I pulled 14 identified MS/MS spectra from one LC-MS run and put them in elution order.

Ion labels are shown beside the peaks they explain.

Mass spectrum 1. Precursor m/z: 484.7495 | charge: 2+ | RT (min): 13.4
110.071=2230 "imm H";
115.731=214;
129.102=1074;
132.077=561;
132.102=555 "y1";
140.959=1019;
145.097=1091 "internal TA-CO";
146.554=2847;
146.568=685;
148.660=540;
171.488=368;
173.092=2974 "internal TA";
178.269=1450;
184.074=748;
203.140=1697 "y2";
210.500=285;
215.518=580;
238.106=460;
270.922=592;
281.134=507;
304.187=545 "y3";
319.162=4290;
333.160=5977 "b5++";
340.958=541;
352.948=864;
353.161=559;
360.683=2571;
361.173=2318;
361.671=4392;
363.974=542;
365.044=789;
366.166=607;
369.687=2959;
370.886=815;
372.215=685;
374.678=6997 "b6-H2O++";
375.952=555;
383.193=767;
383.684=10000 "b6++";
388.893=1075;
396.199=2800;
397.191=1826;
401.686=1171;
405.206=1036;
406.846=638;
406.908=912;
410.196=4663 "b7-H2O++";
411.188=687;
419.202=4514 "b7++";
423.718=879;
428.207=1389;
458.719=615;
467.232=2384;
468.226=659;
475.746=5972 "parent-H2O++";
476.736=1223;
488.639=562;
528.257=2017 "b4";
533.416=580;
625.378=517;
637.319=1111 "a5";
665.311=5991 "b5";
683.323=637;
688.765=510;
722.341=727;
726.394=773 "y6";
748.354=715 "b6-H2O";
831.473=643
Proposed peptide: NQREHTAL
Assignment confidence: 85%
Alternatives: none close
Modifications: none
Share of listed intensity explained: 51%
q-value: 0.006

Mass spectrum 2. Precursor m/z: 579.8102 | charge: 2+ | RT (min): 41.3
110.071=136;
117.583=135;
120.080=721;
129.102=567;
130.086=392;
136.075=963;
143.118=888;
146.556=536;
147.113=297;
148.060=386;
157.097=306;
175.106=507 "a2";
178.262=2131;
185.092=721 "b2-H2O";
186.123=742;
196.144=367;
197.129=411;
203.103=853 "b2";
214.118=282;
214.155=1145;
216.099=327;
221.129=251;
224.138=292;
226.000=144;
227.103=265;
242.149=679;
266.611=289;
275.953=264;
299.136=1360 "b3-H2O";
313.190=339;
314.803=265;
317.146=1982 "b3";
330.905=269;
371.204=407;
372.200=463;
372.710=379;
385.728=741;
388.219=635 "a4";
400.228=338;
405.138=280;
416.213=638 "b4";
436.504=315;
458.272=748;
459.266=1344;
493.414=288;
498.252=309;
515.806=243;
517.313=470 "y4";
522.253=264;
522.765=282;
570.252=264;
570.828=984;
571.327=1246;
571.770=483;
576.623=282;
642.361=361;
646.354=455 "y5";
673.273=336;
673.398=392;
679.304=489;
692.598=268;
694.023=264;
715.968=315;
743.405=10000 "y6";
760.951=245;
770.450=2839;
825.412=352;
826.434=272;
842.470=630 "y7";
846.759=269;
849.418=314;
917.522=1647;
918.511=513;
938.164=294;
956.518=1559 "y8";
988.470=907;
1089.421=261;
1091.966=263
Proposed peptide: TTNVPEIQRT
Assignment confidence: 95%
Alternatives: none close
Modifications: none
Share of listed intensity explained: 37%
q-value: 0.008

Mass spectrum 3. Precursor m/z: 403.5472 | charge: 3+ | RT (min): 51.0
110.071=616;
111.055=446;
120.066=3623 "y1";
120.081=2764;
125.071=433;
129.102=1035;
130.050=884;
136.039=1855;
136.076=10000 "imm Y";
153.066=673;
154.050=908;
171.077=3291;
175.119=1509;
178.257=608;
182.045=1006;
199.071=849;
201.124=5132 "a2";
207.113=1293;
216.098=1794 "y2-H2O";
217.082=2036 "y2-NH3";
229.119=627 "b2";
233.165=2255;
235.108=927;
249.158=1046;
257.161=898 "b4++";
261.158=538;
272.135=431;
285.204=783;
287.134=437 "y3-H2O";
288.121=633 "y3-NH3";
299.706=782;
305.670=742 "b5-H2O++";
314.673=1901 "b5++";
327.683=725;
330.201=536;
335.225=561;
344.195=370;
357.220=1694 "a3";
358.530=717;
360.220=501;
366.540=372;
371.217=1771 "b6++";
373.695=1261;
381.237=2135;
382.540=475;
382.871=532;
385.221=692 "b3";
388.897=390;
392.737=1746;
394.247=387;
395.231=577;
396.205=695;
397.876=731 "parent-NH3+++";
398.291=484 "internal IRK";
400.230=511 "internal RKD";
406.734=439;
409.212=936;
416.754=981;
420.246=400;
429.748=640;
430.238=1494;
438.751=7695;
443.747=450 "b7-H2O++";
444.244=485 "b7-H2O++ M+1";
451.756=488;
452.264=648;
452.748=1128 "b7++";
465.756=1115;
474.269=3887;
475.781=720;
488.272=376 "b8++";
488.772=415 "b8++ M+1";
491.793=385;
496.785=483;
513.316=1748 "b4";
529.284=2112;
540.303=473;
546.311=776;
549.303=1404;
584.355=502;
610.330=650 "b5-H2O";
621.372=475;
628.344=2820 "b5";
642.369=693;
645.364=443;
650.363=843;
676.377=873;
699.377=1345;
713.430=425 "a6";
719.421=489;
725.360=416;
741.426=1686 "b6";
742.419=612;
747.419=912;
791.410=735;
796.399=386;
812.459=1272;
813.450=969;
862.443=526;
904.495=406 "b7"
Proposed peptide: DIRKDLYANT
Assignment confidence: 99%
Alternatives: none close
Modifications: none
Share of listed intensity explained: 38%
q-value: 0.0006

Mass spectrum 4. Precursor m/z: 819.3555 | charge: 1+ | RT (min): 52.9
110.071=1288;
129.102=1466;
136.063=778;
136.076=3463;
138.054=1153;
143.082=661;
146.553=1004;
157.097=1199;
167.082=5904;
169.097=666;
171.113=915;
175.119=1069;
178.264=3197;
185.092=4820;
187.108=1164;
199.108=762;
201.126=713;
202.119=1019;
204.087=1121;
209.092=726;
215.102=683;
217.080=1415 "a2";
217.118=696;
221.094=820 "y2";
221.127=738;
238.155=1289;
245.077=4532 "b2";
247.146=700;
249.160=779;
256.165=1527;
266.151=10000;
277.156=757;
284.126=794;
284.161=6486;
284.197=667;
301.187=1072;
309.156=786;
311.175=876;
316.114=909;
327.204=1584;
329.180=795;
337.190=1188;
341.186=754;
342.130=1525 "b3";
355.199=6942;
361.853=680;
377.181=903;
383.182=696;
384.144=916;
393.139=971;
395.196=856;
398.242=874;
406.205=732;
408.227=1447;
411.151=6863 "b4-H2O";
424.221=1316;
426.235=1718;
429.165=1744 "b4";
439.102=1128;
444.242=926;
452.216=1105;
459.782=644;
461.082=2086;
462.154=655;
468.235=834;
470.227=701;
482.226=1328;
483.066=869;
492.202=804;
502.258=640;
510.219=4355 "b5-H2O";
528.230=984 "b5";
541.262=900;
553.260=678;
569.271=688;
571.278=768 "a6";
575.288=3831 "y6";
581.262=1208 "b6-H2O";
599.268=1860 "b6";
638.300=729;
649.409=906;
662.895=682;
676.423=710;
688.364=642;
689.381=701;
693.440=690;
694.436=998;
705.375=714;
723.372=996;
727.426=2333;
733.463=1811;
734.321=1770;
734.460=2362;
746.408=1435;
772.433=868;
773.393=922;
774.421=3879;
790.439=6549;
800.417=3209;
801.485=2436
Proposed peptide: DEPSVAAM
Assignment confidence: 85%
Alternatives: none close
Modifications: none
Share of listed intensity explained: 18%
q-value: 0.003

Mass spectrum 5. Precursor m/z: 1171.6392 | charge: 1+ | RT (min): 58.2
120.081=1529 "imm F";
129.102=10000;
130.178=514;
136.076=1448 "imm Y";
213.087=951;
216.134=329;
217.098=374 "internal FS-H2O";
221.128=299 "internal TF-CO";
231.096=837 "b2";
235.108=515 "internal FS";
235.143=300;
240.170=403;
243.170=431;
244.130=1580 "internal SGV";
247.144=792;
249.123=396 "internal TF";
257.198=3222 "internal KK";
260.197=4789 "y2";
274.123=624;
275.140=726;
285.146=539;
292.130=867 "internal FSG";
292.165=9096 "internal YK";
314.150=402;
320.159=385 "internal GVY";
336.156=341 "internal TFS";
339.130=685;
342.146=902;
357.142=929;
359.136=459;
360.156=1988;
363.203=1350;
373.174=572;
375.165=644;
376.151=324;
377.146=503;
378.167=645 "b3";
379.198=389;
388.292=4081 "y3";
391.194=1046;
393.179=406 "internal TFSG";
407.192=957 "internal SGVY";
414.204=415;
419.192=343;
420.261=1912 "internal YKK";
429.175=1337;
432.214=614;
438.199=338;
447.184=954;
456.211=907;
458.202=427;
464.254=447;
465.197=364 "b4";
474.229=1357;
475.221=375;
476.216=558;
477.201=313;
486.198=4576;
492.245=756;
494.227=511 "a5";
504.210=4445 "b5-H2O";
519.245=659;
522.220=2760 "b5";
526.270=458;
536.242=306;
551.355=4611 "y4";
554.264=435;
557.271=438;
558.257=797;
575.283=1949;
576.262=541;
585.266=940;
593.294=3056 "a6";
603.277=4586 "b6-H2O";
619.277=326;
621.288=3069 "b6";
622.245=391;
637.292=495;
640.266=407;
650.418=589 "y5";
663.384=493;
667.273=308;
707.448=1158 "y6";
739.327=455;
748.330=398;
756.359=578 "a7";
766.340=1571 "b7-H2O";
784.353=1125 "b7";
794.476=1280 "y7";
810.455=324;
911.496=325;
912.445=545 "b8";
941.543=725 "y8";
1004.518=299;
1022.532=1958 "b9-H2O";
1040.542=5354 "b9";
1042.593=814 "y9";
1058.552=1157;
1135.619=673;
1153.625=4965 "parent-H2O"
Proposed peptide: ETFSGVYKKL
Assignment confidence: 99%
Alternatives: none close
Modifications: none
Share of listed intensity explained: 60%
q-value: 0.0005

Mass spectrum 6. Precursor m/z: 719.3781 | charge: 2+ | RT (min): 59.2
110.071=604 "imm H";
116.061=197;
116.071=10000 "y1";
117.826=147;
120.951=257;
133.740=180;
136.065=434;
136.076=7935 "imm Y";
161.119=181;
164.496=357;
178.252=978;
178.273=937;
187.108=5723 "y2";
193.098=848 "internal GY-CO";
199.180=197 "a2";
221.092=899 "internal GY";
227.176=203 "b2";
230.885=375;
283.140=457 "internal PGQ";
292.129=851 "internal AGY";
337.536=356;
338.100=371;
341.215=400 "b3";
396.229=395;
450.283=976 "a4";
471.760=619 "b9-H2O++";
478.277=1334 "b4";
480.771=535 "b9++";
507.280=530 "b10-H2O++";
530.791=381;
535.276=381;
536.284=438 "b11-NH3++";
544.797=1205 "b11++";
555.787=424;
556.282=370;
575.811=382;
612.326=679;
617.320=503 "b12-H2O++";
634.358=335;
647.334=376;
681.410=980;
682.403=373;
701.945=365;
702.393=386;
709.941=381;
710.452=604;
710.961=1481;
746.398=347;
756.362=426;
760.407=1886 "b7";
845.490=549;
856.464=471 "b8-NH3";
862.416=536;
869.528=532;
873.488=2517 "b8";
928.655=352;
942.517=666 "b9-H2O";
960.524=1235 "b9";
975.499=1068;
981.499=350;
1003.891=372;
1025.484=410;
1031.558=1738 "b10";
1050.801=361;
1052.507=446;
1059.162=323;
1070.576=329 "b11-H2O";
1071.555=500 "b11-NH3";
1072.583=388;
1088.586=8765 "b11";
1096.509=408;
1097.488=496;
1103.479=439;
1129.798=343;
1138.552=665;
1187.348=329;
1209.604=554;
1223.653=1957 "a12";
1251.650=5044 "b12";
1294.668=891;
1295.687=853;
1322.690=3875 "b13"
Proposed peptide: ILNHPGQISAGYAP
Assignment confidence: 99%
Alternatives: none close
Modifications: none
Share of listed intensity explained: 72%
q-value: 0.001

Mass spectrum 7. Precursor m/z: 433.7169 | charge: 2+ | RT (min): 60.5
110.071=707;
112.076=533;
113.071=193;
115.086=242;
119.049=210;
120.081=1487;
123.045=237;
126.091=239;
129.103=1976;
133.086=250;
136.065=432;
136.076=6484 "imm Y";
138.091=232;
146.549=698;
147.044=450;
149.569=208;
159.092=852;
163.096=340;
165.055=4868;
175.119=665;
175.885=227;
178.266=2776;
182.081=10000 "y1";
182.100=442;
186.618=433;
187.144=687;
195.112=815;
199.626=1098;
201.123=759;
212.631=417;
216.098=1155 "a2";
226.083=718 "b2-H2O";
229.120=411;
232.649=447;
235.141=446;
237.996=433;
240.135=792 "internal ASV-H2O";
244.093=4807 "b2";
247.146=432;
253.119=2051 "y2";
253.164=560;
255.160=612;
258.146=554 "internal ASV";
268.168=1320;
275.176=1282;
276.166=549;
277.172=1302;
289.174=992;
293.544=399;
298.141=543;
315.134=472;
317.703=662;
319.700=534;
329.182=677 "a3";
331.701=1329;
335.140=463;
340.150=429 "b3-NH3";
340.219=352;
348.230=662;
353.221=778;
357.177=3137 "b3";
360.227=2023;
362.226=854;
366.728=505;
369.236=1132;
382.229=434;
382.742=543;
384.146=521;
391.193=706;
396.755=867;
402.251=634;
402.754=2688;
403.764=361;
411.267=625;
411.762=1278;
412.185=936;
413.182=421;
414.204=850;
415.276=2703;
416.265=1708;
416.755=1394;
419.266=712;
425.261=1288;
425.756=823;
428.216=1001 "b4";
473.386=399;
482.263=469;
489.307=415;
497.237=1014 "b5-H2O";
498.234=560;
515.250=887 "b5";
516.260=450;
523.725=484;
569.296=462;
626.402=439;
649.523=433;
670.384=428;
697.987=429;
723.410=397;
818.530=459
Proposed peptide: NEIASVAY
Assignment confidence: 99%
Alternatives: none close
Modifications: none
Share of listed intensity explained: 33%
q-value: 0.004

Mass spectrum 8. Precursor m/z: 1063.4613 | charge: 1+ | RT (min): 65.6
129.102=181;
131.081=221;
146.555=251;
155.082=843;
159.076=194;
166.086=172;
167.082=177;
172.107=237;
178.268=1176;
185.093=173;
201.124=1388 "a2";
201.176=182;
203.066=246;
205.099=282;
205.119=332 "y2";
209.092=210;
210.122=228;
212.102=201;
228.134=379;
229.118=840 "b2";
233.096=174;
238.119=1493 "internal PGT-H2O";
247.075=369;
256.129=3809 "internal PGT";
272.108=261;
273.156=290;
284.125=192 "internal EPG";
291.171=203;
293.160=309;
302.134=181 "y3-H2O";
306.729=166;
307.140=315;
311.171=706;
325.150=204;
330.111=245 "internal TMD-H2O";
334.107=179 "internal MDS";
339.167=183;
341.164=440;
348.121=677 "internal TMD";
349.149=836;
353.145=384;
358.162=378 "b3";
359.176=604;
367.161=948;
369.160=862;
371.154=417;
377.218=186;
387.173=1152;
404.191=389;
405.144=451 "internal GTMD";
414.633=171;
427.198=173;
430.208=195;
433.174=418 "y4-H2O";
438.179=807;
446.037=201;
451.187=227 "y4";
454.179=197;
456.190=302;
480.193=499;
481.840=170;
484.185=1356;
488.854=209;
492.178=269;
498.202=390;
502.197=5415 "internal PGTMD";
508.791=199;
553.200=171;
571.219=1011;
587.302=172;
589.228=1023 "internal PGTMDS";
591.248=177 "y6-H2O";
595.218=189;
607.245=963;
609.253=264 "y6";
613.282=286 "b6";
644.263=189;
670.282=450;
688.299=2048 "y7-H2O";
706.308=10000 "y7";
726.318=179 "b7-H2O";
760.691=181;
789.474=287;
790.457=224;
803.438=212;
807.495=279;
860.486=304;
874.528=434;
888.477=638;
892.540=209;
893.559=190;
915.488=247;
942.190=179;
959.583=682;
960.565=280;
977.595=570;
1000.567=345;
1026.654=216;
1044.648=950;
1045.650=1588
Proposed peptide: DLEPGTMDSV
Assignment confidence: 90%
Alternatives: none close
Modifications: none
Share of listed intensity explained: 49%
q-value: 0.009

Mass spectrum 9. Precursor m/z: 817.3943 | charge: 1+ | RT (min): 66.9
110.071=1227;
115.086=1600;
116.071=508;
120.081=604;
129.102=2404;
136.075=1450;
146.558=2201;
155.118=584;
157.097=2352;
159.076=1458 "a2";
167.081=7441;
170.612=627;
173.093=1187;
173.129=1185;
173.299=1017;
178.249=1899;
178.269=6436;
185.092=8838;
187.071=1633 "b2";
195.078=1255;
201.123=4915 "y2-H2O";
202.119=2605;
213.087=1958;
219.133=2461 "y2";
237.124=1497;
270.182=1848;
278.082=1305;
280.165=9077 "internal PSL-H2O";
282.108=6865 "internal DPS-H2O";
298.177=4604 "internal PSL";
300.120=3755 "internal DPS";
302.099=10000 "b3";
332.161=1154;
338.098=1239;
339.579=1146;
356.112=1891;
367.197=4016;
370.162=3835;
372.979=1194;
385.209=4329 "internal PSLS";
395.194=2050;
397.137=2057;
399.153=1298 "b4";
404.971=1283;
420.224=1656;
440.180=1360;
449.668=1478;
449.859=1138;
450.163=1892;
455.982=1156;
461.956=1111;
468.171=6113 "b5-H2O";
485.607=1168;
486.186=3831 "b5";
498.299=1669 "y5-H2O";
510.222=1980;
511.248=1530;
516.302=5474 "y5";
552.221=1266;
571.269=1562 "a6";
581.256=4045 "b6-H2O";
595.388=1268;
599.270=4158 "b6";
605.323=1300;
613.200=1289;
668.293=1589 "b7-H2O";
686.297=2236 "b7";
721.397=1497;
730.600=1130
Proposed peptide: ADDPSLSL
Assignment confidence: 90%
Alternatives: none close
Modifications: none
Share of listed intensity explained: 46%
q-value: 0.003

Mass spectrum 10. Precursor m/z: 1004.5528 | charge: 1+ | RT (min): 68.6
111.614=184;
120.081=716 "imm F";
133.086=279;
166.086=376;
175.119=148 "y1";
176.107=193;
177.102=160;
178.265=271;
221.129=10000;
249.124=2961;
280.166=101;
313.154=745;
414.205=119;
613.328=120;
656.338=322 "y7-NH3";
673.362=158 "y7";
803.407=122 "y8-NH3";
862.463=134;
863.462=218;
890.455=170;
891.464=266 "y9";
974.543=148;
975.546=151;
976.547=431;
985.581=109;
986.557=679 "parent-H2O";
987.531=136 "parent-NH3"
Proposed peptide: IAFPSIGSGR
Assignment confidence: 90%
Alternatives: none close
Modifications: none
Share of listed intensity explained: 13%
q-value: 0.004

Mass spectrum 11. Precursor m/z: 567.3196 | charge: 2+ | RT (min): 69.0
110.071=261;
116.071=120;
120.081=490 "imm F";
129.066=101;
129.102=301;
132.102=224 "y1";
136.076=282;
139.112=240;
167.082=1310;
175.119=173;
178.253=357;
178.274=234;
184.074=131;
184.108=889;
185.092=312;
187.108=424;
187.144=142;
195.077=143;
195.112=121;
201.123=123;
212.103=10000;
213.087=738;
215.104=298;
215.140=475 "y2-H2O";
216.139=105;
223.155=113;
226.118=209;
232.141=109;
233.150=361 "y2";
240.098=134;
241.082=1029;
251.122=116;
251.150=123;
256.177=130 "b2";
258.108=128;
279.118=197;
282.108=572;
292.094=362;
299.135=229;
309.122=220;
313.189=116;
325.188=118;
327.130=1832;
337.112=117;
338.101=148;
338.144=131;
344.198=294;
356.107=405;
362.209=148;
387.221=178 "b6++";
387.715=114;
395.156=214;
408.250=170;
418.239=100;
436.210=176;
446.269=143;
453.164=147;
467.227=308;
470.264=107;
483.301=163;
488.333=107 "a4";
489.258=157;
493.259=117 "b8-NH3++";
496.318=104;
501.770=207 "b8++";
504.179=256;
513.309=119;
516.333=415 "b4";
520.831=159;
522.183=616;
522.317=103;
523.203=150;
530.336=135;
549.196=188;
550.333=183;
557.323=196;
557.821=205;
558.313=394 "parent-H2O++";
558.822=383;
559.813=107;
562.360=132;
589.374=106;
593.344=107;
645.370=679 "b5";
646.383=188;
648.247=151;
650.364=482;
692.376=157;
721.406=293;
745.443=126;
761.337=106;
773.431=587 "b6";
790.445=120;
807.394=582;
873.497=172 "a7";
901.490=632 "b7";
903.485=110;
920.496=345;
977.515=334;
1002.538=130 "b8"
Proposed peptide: VRFLEQQTL
Assignment confidence: 90%
Alternatives: none close
Modifications: none
Share of listed intensity explained: 14%
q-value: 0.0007

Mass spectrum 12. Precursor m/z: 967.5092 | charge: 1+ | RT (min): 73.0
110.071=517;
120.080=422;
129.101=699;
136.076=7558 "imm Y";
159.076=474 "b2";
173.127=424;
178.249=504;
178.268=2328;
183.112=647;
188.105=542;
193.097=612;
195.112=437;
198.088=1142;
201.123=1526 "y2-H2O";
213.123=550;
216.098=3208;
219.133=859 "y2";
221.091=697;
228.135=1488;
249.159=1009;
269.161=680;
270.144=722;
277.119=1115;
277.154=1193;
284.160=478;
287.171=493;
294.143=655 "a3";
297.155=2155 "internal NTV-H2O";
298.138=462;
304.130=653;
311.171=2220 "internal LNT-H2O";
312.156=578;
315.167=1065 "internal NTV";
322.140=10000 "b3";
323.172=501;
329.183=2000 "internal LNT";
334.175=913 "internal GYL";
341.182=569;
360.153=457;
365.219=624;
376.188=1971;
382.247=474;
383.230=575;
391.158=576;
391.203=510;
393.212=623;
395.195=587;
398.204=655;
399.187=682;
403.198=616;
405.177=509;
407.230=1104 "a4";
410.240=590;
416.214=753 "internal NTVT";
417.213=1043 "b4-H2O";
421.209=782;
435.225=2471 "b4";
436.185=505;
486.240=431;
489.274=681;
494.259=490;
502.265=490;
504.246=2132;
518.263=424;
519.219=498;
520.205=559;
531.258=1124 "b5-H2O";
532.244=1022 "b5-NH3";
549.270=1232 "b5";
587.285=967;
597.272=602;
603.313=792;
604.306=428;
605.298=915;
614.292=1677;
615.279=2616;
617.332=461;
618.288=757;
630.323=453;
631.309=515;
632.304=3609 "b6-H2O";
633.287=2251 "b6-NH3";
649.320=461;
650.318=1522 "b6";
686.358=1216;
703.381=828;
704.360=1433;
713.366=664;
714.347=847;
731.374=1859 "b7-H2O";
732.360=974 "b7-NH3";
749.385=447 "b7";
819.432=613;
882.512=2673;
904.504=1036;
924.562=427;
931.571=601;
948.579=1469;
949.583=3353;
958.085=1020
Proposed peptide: TGYLNTVTV
Assignment confidence: 95%
Alternatives: none close
Modifications: none
Share of listed intensity explained: 43%
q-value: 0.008

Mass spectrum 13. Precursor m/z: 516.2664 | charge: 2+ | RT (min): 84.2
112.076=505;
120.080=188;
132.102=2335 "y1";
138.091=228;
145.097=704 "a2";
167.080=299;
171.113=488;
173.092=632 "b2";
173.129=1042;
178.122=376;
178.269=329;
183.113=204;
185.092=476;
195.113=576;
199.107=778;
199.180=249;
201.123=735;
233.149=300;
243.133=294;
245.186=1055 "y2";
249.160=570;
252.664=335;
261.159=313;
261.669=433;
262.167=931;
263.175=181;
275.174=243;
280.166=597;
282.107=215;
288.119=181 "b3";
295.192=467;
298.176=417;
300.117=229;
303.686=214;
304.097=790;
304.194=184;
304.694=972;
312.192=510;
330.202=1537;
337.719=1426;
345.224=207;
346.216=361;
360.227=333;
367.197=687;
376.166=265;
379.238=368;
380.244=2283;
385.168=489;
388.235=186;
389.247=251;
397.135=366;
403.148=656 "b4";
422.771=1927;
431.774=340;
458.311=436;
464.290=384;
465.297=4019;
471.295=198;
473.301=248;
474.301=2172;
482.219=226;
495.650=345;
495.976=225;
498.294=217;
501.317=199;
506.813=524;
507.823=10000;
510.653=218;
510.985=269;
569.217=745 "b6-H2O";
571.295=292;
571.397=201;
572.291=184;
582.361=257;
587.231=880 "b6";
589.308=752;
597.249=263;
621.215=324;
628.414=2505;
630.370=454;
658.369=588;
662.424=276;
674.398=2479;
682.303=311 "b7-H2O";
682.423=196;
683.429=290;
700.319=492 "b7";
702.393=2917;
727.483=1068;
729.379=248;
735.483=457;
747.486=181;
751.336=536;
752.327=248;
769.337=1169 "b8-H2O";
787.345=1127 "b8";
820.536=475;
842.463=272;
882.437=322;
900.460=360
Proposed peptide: TADDPSLSLI
Assignment confidence: 90%
Alternatives: none close
Modifications: none
Share of listed intensity explained: 14%
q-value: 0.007

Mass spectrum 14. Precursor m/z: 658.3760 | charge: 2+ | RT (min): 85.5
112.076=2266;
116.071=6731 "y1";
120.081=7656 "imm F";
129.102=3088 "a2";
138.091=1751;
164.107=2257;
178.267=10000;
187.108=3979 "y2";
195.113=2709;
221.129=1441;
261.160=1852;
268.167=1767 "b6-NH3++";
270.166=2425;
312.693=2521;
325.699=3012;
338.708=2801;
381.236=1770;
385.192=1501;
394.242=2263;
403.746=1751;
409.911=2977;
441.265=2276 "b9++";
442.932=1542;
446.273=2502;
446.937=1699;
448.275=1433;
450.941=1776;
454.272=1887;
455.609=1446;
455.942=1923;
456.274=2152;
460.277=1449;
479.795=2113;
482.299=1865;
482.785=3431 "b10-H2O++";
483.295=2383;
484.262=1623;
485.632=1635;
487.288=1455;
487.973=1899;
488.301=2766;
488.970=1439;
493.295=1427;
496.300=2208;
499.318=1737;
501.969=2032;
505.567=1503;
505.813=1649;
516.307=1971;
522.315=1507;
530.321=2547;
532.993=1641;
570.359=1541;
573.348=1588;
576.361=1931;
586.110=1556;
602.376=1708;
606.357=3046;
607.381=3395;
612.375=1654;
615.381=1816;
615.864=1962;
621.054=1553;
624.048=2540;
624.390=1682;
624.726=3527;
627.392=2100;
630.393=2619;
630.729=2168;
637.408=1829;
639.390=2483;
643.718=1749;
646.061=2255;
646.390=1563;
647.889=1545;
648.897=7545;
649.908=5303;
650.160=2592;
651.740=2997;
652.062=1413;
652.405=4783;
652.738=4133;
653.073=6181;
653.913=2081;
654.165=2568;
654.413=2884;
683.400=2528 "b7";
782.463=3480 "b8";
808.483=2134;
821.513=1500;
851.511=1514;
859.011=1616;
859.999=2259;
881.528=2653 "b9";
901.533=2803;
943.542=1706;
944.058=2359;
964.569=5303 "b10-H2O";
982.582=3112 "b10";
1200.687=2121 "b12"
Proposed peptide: GVLKPGMVVTFAP
Assignment confidence: 90%
Alternatives: none close
Modifications: none
Share of listed intensity explained: 19%
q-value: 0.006

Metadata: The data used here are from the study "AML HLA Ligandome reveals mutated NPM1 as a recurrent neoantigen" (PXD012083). Species of origin: Homo sapiens. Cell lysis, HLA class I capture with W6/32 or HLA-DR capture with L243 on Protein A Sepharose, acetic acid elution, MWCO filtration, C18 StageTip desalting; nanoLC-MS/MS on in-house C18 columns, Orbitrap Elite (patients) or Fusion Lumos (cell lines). Conditions of this sample: clinical group: acute myeloid leukemia; extract: HLA-bound peptides (immunoprecipitation). The peptides under study were measured in the absence of a protease digestion step. The spectra were recorded with HCD fragmentation.